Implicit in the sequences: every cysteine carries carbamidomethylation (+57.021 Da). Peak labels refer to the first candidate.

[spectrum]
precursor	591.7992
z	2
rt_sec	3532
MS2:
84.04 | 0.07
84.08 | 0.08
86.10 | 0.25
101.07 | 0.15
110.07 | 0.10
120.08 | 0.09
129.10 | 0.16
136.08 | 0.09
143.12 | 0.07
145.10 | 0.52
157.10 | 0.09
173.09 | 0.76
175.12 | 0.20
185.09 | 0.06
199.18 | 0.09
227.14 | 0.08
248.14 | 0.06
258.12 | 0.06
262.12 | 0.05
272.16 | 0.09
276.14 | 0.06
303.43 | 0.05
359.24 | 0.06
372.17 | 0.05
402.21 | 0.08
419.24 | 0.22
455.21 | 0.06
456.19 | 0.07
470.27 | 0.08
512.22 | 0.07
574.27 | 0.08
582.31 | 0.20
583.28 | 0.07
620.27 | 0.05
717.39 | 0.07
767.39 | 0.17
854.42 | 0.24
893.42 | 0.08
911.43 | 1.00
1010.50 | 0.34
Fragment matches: 84.04 [Q-NH3 immonium]; 101.07 [Q immonium]; 120.08 [F immonium]; 129.10 [int VG-CO]; 136.08 [Y immonium]; 145.10 [a2]; 157.10 [int VG]; 173.09 [b2]; 175.12 [y1]; 272.16 [b3]; 402.21 [y3-NH3]; 419.24 [y3]; 582.31 [y4]; 583.28 [prec-NH3²⁺]; 767.39 [y6]; 854.42 [y7]; 893.42 [y8-H2O]; 911.43 [y8]; 1010.50 [y9]
Putative peptide: TAVGSGQYPFR, probability 99%
Formula: C53H79N15O16 | Precursor mass error: +0.8 ppm | Matched intensity: 74% | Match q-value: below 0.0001 | Organism: Bacillus atrophaeus | Stretches of unproven order: T1-A2, G6-Q7, P9-F10

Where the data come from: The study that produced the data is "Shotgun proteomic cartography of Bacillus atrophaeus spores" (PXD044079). Organism: Bacillus atrophaeus ATCC 9372. The sample: strain: ATCC 9372; material: spores; extract: SDS-PAGE single band, trypsin digest. Digestion was done with trypsin. For these measurements the instrument was Q Exactive HF.